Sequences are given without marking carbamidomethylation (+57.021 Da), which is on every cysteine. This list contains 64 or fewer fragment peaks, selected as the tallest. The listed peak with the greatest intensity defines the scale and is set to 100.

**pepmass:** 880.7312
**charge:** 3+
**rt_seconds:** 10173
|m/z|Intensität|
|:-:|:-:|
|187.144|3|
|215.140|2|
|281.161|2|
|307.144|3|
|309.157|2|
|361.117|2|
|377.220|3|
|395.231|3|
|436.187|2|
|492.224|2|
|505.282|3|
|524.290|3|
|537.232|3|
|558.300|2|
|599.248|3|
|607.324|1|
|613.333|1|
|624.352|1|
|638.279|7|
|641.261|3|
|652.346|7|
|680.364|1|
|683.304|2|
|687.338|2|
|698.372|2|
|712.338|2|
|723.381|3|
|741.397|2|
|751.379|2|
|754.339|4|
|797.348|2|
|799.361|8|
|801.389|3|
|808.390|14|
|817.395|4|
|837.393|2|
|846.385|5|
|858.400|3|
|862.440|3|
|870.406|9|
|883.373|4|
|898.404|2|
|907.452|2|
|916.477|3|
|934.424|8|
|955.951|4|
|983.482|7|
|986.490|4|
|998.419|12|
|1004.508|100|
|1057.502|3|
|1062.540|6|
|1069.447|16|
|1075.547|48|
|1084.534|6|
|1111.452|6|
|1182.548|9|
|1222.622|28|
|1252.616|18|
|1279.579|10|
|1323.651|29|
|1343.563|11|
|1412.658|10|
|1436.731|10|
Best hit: CAPDNLQDNTVCPATIASLYECK
ID confidence: 0.90
Also possible: -
Modifications: only the fixed ones
Formula: C109H174N30O40S3
Calculated mass: 2639.1666 Da
Mass error: +2.0 ppm
Intensity explained: 15%
Cleavages seen: 10 of 22
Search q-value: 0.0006
From protein: SAG-related sequence SRS30C (TGRH88_078800, A0A7J6K4V4)
Observed mass: 2639.172 Da
Order not shown by the fragments: C1-V11, P13-A14, C22-K23
Assigned peaks: y2+ at 307.144, y3+ at 436.187, y4+ at 599.248, y5+ at 712.338, y6+ at 799.361, y7+ at 870.406, y8+ at 983.482, y9+ at 1084.534, b10-H2O+ at 1111.452, y11+ at 1252.616, y12+ at 1412.658

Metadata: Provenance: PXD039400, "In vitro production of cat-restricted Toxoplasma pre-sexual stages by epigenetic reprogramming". Organisms in this study: Homo sapiens and Toxoplasma gondii RH. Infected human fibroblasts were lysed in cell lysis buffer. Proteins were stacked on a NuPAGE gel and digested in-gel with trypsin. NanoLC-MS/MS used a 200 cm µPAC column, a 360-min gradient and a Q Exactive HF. The sample: strain: RH AP2XII-1 mAID / AP2XI-2 mAID; material: infected human foreskin fibroblast cells; genotype: AP2XII-1 and AP2XI-2 conditional double knockdown (auxin-inducible degron); treatment: indole-3-acetic acid (AP2 depletion); time: 48 h; medium: DMEM with 10% fetal bovine serum. The peptides result from digestion with trypsin. These spectra were measured on Q Exactive HF.